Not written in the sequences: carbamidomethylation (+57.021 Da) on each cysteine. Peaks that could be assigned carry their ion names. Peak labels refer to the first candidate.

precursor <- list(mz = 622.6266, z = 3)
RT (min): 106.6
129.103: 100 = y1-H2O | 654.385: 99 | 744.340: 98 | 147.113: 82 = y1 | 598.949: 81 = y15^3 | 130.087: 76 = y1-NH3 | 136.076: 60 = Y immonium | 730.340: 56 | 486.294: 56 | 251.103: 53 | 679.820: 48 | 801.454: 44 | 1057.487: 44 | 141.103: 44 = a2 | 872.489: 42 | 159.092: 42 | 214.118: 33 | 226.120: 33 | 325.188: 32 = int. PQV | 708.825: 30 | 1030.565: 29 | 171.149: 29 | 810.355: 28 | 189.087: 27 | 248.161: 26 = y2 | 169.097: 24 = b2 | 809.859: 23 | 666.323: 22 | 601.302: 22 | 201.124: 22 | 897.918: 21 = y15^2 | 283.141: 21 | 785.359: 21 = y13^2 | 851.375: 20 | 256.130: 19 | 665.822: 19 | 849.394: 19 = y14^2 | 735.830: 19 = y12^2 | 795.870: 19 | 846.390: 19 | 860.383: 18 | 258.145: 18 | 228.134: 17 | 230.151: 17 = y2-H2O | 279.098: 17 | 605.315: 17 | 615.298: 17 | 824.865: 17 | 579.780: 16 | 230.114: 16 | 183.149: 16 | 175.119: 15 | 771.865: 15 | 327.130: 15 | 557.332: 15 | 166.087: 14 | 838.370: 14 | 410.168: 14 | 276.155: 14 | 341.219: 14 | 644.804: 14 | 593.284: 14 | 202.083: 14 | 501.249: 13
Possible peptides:
#1 APQVYVLPPPEEEMTK plus a calcium ion in place of two protons (+37.947 Da), site not determined (0.40)

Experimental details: Digested with trypsin. The mass spectrometer used was Q Exactive HF, with HCD as the fragmentation method.